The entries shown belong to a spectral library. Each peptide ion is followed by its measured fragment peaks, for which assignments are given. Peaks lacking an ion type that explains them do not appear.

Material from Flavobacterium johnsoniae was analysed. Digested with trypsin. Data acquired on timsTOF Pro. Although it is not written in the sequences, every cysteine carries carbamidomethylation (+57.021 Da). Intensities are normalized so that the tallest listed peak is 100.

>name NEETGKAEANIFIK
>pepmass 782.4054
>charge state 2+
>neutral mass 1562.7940
Product m/z,RA (%),Annotation
260.1956,2,y2
373.1398,1,b3
407.2609,1,y3
579.2763,4,b11++
660.8660,5,y12++
716.8819,1,y13-NH3++
730.3336,1,b7
773.4106,1,precursor-H2O++
859.3870,2,b8
905.5027,5,y8
1033.6130,2,y9
1044.4585,2,b10
1090.6195,2,y10
1157.5343,3,b11
1563.8002,100,precursor
//
How sure: near certain

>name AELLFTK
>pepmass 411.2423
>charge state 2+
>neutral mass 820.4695
Product m/z,RA (%),Annotation
248.1606,16,y2
344.1970,10,internal LFT-H2O
362.2062,10,internal LFT
395.2256,100,y3
508.3138,42,y4
621.3971,87,y5
732.4277,11,y6-H2O
750.4396,17,y6
//
How sure: near certain

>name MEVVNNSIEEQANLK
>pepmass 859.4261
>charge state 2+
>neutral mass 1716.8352
Product m/z,RA (%),Annotation
201.1224,3,internal SI
233.0914,4,a2
260.1935,3,y2
261.0922,15,b2
360.1579,54,b3
374.2405,17,y3
428.2425,4,y4-NH3
431.2341,6,a4
445.2799,17,y4
459.2258,18,b4
545.2722,9,a5
564.7810,4,y10-NH3++
573.2651,6,b5
573.3354,20,y5
670.2805,7,b6-NH3
670.8552,3,y12-H2O++
679.8530,4,y12++
687.3167,16,b6
702.3756,15,y6
720.8653,4,y13-NH3++
756.3200,11,b7-H2O
774.3466,3,b7
793.9102,4,y14++
813.4159,4,y7-H2O
831.4260,28,y7
850.9076,17,precursor-NH3++
887.4368,5,b8
944.5043,24,y8
999.4514,10,b9-NH3
1031.5352,29,y9
1145.5746,17,y10
1259.6238,33,y11
1358.6917,16,y12
1457.7526,19,y13
1717.8477,100,precursor
//
How sure: near certain

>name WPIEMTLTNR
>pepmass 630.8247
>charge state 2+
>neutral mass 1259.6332
Product m/z,RA (%),Annotation
256.1425,1,a2
284.1411,2,b2
340.1854,11,internal PIE
372.2060,2,y3-H2O
390.2092,3,y3
397.2244,7,b3
503.2886,8,y4
526.2680,4,b4
537.7823,30,y9++
604.3382,17,y5
735.3840,16,y6
846.4070,4,y7-H2O
847.3960,1,y7-NH3
864.4221,27,y7
977.5062,19,y8
1074.5596,20,y9
1260.6399,100,precursor
//
How sure: near certain